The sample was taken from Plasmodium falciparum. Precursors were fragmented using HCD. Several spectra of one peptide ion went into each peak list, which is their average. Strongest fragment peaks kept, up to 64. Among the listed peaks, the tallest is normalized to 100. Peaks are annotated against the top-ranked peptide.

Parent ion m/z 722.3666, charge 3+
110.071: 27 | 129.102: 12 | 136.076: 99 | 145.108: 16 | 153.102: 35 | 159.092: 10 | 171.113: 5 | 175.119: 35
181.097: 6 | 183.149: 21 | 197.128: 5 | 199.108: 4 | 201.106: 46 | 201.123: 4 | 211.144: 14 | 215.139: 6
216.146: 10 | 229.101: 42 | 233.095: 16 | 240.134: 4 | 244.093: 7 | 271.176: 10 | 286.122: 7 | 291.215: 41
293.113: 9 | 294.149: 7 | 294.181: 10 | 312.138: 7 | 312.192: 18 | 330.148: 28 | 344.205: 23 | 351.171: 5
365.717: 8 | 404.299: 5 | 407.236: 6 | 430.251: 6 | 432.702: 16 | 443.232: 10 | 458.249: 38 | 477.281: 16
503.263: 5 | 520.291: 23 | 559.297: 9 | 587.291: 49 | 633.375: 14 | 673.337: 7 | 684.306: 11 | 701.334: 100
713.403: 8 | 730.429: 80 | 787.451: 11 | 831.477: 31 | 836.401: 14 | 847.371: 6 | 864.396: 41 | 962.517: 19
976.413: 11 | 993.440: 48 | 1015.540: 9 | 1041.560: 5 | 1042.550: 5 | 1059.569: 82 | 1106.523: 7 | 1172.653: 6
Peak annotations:
y1 +R 175.12
y4 +TML 520.29
y5 +I 633.38
y6 +P 730.43
y6^2 365.72
y7 +T 831.48
y8 +M 962.52
y9 +P 1059.57
y10 +L 1172.65
b1 +[iTRAQ4plex]-A 216.15
b2 +Q 344.21
b3 +N 458.25
b4 +E 587.29
b5 +N 701.33
b6 +Y 864.40
b7 +E 993.44
b8 +L 1106.52
y2-17 271.18
y4-17 503.26
y6-17 713.40
y7-18^2 407.24
y9-18 1041.56
y9-17 1042.55
b5-17 684.31
b6-17 847.37
b7-17 976.41
a3 430.25
a4 559.30
a5 673.34
a6 836.40
int. TP-28 171.11
int. TP-18 181.10
int. LP-28 183.15
int. IT-18 197.13
int. TP 199.11
int. PM-28 201.11
int. LP 211.14
int. IT 215.14
int. PM 229.10
int. MT 233.10
int. NE 244.09
int. YE 293.11
int. TPI-18 294.18
int. PMT-18 312.14
int. TPI 312.19
int. PMT 330.15
int. LPMT 443.23
Y immonium 136.08
cleaved tag 145.11
Top candidate: [iTRAQ4plex]-AQNENYELPMTPITMLR [99%]
Modifications: an iTRAQ 4-plex tag on the N-terminus
Chemical formula: C91[13C]3H153N24[15N]O29S2
Intensity explained: 84%
Backbone bonds with an ion: 14 of 16
Residues whose order the peaks leave open: T14-L16